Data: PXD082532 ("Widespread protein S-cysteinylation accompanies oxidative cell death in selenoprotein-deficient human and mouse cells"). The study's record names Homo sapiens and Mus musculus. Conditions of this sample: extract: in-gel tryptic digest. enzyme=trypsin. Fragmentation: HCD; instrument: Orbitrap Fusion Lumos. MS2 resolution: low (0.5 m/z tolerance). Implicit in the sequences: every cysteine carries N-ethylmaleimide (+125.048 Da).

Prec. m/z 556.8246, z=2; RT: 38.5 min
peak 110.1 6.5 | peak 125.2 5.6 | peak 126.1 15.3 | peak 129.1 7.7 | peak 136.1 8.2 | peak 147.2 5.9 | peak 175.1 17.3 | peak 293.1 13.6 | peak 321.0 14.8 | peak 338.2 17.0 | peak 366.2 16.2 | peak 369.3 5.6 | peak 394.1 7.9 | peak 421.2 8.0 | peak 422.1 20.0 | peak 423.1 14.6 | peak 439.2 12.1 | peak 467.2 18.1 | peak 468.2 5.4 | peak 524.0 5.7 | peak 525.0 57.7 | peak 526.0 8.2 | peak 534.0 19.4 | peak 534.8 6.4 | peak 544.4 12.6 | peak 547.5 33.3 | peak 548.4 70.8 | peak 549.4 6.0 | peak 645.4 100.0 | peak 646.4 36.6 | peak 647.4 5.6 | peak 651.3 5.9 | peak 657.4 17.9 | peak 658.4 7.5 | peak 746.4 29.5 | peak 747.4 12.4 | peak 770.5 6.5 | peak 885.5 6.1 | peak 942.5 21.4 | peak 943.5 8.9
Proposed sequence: (+42.01)-KGDIIQLQR
Reliability: possible, 55%
Alternatives: K(+42.01)GDIIQLQR [unlikely, 20%]
These differ only in where the modification sits.
Observed mass: 1111.635 Da
Fragment ions (first sequence): 175.1 = y1, 439.2 = b4-NH3, 544.4 = y4, 547.5 = p-H2O++, 657.4 = y5, 658.4 = y5 M+1, 770.5 = y6, 885.5 = y7, 942.5 = y8, 943.5 = y8 M+1